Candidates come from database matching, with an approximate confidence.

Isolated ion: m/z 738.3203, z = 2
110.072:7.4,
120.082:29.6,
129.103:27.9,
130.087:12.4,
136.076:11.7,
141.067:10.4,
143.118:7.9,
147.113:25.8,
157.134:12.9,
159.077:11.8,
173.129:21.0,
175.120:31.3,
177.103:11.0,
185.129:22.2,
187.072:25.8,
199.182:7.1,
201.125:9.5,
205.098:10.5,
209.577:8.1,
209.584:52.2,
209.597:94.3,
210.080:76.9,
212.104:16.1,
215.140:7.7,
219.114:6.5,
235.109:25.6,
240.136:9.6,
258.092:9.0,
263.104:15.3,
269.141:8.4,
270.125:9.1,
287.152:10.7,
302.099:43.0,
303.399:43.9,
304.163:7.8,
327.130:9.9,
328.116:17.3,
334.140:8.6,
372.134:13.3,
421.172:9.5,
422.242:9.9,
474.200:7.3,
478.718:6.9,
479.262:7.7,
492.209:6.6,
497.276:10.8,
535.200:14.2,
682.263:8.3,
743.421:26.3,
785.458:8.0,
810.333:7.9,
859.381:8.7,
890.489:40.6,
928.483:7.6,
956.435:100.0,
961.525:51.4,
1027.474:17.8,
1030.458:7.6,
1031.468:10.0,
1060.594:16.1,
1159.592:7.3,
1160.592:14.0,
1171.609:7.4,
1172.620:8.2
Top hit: GEDFAPC[+57.0215]NYFQK (confidence 99%)
Modifications: carbamidomethylation on C7; Formula: C66H90N16O21S; Calculated mass: 1474.6187 Da; Explained intensity: 31%; Bonds covered: 7 of 11; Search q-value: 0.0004; Order not shown by the fragments: G1-E2, C7-Y9, F10-Q11
Labelled peaks:
110.072:7.4 "unknown",
120.082:29.6 "Imm-F",
129.103:27.9 "y1-H2O",
130.087:12.4 "y1-NH3",
136.076:11.7 "Imm-Y",
141.067:10.4 "unknown",
143.118:7.9 "unknown",
147.113:25.8 "y1",
157.134:12.9 "unknown",
159.077:11.8 "a2",
173.129:21.0 "unknown",
175.120:31.3 "unknown",
177.103:11.0 "unknown",
185.129:22.2 "unknown",
187.072:25.8 "b2",
199.182:7.1 "unknown",
201.125:9.5 "unknown",
205.098:10.5 "unknown",
209.577:8.1 "unknown",
209.584:52.2 "unknown",
209.597:94.3 "unknown",
210.080:76.9 "unknown",
212.104:16.1 "unknown",
215.140:7.7 "unknown",
219.114:6.5 "unknown",
235.109:25.6 "unknown",
240.136:9.6 "unknown",
258.092:9.0 "unknown",
263.104:15.3 "unknown",
269.141:8.4 "unknown",
270.125:9.1 "unknown",
287.152:10.7 "unknown",
302.099:43.0 "b3",
303.399:43.9 "unknown",
304.163:7.8 "unknown",
327.130:9.9 "unknown",
328.116:17.3 "unknown",
334.140:8.6 "internal DFA",
372.134:13.3 "internal PC[+57.0215]N",
421.172:9.5 "unknown",
422.242:9.9 "y3",
474.200:7.3 "unknown",
478.718:6.9 "y7 2+",
479.262:7.7 "unknown",
492.209:6.6 "unknown",
497.276:10.8 "unknown",
535.200:14.2 "internal PC[+57.0215]NY",
682.263:8.3 "unknown",
743.421:26.3 "unknown",
785.458:8.0 "unknown",
810.333:7.9 "internal PC[+57.0215]NYFQ",
859.381:8.7 "y6",
890.489:40.6 "unknown",
928.483:7.6 "unknown",
956.435:100.0 "y7",
961.525:51.4 "unknown",
1027.474:17.8 "y8",
1030.458:7.6 "unknown",
1031.468:10.0 "unknown",
1060.594:16.1 "unknown",
1159.592:7.3 "unknown",
1160.592:14.0 "unknown",
1171.609:7.4 "unknown",
1172.620:8.2 "unknown"

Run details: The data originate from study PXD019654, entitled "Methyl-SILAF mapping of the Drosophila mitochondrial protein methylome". organism=Drosophila melanogaster. The enzyme used for digestion was trypsin. The spectra were recorded with HCD fragmentation.